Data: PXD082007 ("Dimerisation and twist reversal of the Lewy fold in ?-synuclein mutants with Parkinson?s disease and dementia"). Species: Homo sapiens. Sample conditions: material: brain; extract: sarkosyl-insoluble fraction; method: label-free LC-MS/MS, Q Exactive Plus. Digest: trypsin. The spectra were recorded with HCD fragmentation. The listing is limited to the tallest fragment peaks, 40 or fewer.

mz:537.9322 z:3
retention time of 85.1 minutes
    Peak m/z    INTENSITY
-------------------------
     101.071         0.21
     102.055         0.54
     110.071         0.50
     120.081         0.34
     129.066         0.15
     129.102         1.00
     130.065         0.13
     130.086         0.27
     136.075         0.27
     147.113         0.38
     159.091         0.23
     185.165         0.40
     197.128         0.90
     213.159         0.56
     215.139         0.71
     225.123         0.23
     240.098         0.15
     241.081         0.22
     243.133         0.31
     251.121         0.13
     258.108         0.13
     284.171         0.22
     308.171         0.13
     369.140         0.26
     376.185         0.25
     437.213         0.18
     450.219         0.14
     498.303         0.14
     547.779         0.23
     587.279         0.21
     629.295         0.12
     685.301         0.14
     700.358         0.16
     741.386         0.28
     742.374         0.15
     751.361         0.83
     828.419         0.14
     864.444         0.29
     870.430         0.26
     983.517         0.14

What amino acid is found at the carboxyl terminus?
The residue is lysine (K).

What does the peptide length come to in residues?
Residues: 13.

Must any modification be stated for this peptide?
Negative.

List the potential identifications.
KFMDYVQLHSTDK (0.99)

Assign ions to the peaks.
101.071 = imm Q; 110.071 = imm H; 120.081 = imm F; 129.102 = y1-H2O+; 130.086 = y1-NH3+; 136.075 = imm Y; 147.113 = y1+; 450.219 = y4+; 587.279 = y5+; 685.301 = b5+; 700.358 = y6+; 828.419 = y7+
Looks chimeric with: ELEEQLENETLHK [z=3] - 243.133 = b2+; 284.171 = y2+; 498.303 = y4+; 741.386 = y6+; 870.430 = y7+; 983.517 = y8+